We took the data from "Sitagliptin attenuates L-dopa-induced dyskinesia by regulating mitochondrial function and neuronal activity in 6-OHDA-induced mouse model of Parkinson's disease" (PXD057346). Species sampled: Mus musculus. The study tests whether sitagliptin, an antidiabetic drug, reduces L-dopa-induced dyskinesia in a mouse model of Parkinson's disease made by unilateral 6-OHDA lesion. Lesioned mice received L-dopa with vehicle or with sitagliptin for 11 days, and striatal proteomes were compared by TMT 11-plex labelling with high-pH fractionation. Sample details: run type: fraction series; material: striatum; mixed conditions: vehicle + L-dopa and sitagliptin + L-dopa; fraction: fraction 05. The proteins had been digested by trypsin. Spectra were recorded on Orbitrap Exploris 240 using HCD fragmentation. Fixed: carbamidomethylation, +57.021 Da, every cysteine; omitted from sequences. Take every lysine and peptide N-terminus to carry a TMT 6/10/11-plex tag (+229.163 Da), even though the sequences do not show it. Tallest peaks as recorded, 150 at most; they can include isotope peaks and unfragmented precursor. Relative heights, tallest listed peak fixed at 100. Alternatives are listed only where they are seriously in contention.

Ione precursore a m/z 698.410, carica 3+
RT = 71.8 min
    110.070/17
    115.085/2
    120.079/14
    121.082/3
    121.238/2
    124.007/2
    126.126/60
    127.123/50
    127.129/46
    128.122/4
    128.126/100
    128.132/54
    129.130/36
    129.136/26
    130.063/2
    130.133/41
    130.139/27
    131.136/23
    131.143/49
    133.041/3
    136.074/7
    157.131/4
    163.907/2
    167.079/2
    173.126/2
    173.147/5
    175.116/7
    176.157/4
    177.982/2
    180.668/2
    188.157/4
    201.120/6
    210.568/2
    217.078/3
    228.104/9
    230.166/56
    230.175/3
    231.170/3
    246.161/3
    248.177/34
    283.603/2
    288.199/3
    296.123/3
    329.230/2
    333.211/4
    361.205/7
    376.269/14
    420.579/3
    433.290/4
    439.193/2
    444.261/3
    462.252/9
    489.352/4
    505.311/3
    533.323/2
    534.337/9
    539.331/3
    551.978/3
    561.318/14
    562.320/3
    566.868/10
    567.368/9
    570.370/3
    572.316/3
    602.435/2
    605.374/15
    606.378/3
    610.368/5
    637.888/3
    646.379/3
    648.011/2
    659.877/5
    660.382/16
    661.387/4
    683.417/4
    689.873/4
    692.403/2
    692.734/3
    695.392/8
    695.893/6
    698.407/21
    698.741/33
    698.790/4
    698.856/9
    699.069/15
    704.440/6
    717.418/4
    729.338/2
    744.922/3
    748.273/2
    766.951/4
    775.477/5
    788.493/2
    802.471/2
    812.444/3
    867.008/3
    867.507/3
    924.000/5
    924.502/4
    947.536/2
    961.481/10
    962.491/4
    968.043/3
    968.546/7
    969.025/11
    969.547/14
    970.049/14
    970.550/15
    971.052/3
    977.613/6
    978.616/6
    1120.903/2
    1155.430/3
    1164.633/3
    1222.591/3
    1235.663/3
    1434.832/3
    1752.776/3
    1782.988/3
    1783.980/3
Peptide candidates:
#1 MTVVWDKAVATGK | 99%
Matched intensity: 71%; Cleavages seen: 11 of 12; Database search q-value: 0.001; Species: Mus musculus; Neutral mass: 2092.208 Da
Fragment matches: 126.126 [reporter], 127.123 [reporter], 127.129 [reporter], 128.122 [reporter], 128.126 [reporter], 128.132 [reporter], 129.130 [reporter], 129.136 [reporter], 130.133 [reporter], 130.139 [reporter], 131.136 [reporter], 131.143 [reporter], 230.166 [intact tag], 231.170 [intact tag M+1], 333.211 [a1], 361.205 [b1], 376.269 [y1], 433.290 [y2], 462.252 [b2], 533.323 [a3], 534.337 [y3], 561.318 [b3], 562.320 [b3 M+1], 566.868 [y7++], 567.368 [y7++ M+1], 605.374 [y4], 606.378 [y4 M+1], 659.877 [b7++], 660.382 [b4], 661.387 [b4 M+1], 692.403 [precursor-H2O+++], 692.734 [precursor-NH3+++], 695.392 [b8++], 695.893 [b8++ M+1], 698.407 [precursor+++], 698.741 [precursor+++ M+1], 699.069 [precursor+++ M+2], 704.440 [y5], 717.418 [y9++], 744.922 [b9++], 766.951 [y10++], 775.477 [y6], 867.008 [y12++], 867.507 [y12++ M+1], 961.481 [b6], 962.491 [b6 M+1]